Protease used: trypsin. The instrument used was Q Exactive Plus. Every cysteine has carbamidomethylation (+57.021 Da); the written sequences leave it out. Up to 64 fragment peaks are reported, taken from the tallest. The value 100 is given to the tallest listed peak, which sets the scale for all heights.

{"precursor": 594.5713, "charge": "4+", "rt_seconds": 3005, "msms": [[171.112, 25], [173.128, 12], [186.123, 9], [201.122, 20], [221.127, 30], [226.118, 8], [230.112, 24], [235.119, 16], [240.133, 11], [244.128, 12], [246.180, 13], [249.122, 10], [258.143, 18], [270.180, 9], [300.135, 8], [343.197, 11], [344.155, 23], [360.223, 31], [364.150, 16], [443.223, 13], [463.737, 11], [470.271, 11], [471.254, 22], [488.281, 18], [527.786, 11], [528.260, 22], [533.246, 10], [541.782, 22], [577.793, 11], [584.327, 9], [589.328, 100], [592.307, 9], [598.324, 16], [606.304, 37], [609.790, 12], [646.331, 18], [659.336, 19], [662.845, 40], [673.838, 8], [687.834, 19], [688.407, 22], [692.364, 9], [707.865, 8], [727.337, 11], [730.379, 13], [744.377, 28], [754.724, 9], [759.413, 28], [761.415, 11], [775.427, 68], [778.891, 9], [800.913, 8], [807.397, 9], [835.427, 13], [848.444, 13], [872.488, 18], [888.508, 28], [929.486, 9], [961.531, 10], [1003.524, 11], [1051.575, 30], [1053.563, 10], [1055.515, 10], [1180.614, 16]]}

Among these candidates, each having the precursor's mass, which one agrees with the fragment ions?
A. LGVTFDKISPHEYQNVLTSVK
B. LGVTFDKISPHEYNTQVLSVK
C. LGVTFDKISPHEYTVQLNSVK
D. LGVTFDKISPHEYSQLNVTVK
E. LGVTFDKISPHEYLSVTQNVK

E (LGVTFDKISPHEYLSVTQNVK). Number of matched b and y ions: 16 for A, 16 for B, 17 for C, 16 for D and 20 for E.

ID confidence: 99%
Assignments: 246.180 y2 | 360.223 y3 | 488.281 y4 | 589.328 y5 | 775.427 y7 | 888.508 y8 | 1051.575 y9 | 1180.614 y10 | 659.336 y11++ | 707.865 y12++ | 929.486 y16++ | 754.724 y20+++ | 171.112 b2 | 270.180 b3 | 761.415 b7 | 961.531 b9 | 598.324 b11++ | 662.845 b12++ | 744.377 b13++ | 800.913 b14++ | 343.197 y3-NH3 | 470.271 y4-H2O | 471.254 y4-NH3 | 835.427 b15-H2O++ | 173.128 int(VT-CO) | 201.122 int(VT) | 221.127 int(TF-CO) | 230.112 int(TQ) | 235.119 int(PH) | 240.133 int(GVT-H2O) | 244.128 int(DK) | 249.122 int(TF) | 258.143 int(GVT) | 344.155 int(TQN) | 364.150 int(TFD) | 443.223 int(VTQN) | 727.337 int(PHEYLS)